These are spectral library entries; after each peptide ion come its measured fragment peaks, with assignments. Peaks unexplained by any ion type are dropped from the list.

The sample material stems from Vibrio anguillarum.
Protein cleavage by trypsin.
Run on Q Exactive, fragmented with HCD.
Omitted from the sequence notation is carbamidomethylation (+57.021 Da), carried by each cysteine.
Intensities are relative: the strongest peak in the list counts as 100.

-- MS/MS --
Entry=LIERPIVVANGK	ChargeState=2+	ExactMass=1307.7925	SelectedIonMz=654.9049
mz height assignment
101.108 5.8 immonium K
102.056 1.8 immonium E
112.087 3.6 immonium R-NH3
129.102 68.4 y1-H2O
130.086 35.2 y1-NH3
143.118 3.2 int VA-CO
147.113 44.5 y1
171.113 2.9 int VA
172.072 6.1 int NG
183.149 3.8 int PI-CO
186.087 14.5 int AN
186.124 23.2 y2-H2O
187.108 6.4 y2-NH3
199.181 38.0 a2
204.134 100.0 y2
211.144 4.9 int PI
227.175 14.3 b2
243.109 3.1 int ANG
243.134 1.5 int IE
285.156 2.6 int VAN
301.151 38.0 y3-NH3
310.213 4.4 int PIV
318.177 43.0 y3
371.204 3.9 y4-H2O
372.188 25.5 y4-NH3
389.214 32.2 y4
411.267 9.6 b7++
460.801 6.9 b8++
468.786 3.8 y9-NH3++
471.257 9.1 y5-NH3
477.297 8.4 y9++
488.283 15.7 y5
512.319 13.6 b4
581.851 4.0 b11++
587.352 4.7 y6
589.848 3.1 y11-NH3++
645.899 12.9 precursor-H2O++
646.392 46.9 precursor-NH3++
694.463 8.2 a6
722.456 13.9 b6
793.529 15.5 a7
797.488 3.8 y8
821.524 39.2 b7
892.598 17.9 a8
920.593 28.4 b8
963.634 15.3 a9
991.631 27.4 b9
1065.608 3.8 y10-NH3
1077.683 5.0 a10
1082.630 2.8 y10
1105.673 15.5 b10
1134.701 3.2 a11
1162.694 10.2 b11
Certainty: firm

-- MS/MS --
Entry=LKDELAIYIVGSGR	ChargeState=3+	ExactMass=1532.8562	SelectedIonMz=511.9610
mz height assignment
112.087 5.6 immonium R-NH3
136.076 100.0 immonium Y
157.108 1.1 y1-H2O
158.092 8.7 y1-NH3
175.119 9.8 y1
215.114 5.1 y2-NH3
232.140 1.4 y2
242.186 1.3 b2
244.130 1.3 int KD
245.077 1.3 int DE
249.160 6.2 int IY-CO
277.155 1.9 int IY
319.171 1.0 y3
358.160 2.1 int DEL
376.194 19.0 y4
429.197 1.3 int DELA
475.262 14.7 y5
588.346 2.2 y6
783.455 1.6 b7
Certainty: firm

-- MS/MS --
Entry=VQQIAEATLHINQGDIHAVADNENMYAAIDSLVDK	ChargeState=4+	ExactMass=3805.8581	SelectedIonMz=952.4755
mz height assignment
262.140 46.0 y2
298.140 17.4 int IDS-H2O
301.114 10.5 int QGD
306.146 8.0 int YAA
316.150 13.1 int IDS
338.182 9.6 b3-H2O
339.166 10.2 b3-NH3
356.193 100.0 b3
358.136 7.4 int NEN
361.208 30.3 y3
371.192 7.1 int AAID
387.189 9.1 int AIDS
415.219 12.3 int EATL
441.282 6.9 a4
469.278 12.9 b4
474.293 15.6 y4
561.325 48.5 y5
676.351 54.7 y6
789.436 47.4 y7
823.410 8.2 b23+++
860.473 77.1 y8
931.511 89.5 y9
970.504 11.7 b18++
1020.044 13.7 b19++
1094.575 51.0 y10
1225.621 14.8 y11
1234.609 26.1 b23++
1283.116 7.3 b24-NH3++
1291.633 44.4 b24++
1357.155 13.1 b25++
Certainty: firm